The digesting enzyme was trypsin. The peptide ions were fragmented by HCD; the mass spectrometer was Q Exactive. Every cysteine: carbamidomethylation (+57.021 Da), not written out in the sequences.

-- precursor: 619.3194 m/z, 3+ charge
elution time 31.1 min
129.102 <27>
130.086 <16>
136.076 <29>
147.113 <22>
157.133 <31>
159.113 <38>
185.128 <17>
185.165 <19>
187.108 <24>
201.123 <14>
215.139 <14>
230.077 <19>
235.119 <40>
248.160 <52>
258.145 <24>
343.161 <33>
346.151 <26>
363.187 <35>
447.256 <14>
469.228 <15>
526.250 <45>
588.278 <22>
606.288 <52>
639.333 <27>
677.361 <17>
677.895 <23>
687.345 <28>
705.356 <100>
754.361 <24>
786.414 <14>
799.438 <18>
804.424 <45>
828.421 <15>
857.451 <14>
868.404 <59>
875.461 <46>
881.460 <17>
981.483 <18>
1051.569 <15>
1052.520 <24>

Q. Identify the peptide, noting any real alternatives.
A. HPEIDIVAINDLYDTK - near certain, 99%

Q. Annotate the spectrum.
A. 705.356 b6, 868.404 y7, 248.160 y2, 875.461 b8, 804.424 b7, 526.250 y4, 235.119 b2, 363.187 y3, 343.161 internal IND, 157.133 internal AI-CO, 136.076 immonium Y, 687.345 b6-H2O, 639.333 y5, 129.102 y1-H2O, 346.151 b3-H2O, 754.361 y6, 1052.520 y9, 147.113 y1, 230.077 internal ND, 981.483 y8, 185.128 internal AI, 677.361 a6, 130.086 y1-NH3, 857.451 b8-H2O, 786.414 b7-H2O

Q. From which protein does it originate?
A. Glyceraldehyde-3-phosphate dehydrogenase (gapA, F4LQV2, Tepidanaerobacter acetatoxydans), residues 25 to 40.